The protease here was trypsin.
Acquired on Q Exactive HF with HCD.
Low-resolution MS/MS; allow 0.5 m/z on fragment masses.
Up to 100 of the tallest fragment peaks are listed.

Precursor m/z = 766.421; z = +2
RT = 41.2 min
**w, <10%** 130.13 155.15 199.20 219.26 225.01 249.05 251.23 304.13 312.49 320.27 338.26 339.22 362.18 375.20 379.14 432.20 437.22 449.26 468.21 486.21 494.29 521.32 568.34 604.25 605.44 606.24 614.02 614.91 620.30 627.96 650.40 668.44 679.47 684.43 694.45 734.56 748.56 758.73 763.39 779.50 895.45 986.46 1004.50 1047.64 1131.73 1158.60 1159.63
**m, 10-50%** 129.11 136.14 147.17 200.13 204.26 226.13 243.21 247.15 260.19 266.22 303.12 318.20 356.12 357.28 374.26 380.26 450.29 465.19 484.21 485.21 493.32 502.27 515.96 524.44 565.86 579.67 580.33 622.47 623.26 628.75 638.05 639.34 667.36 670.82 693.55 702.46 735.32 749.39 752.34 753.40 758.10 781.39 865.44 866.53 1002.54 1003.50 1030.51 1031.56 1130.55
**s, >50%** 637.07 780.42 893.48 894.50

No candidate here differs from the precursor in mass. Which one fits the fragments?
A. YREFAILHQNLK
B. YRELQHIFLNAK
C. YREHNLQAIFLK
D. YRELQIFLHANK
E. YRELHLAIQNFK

Answer: A (YREFAILHQNLK).

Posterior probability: 99%
Assigned peaks:
m/z 129.11: y1-H2O
m/z 147.17: y1
m/z 260.19: y2
m/z 303.12: b2-NH3
m/z 320.27: b2
m/z 356.12: y3-H2O
m/z 374.26: y3
m/z 375.20: y3 M+1
m/z 432.20: b3-NH3
m/z 449.26: b3
m/z 484.21: y4-H2O
m/z 502.27: y4
m/z 515.96: b8 2+
m/z 568.34: a4
m/z 637.07: b10 2+
m/z 639.34: y5
m/z 650.40: b5-NH3
m/z 667.36: b5
m/z 668.44: b5 M+1
m/z 693.55: b11 2+
m/z 752.34: y6
m/z 753.40: y6 M+1
m/z 763.39: b6-NH3
m/z 780.42: b6
m/z 781.39: b6 M+1
m/z 865.44: y7
m/z 866.53: y7 M+1
m/z 893.48: b7
m/z 894.50: b7 M+1
m/z 1030.51: b8
m/z 1031.56: b8 M+1
m/z 1130.55: a9
m/z 1158.60: b9
m/z 1159.63: b9 M+1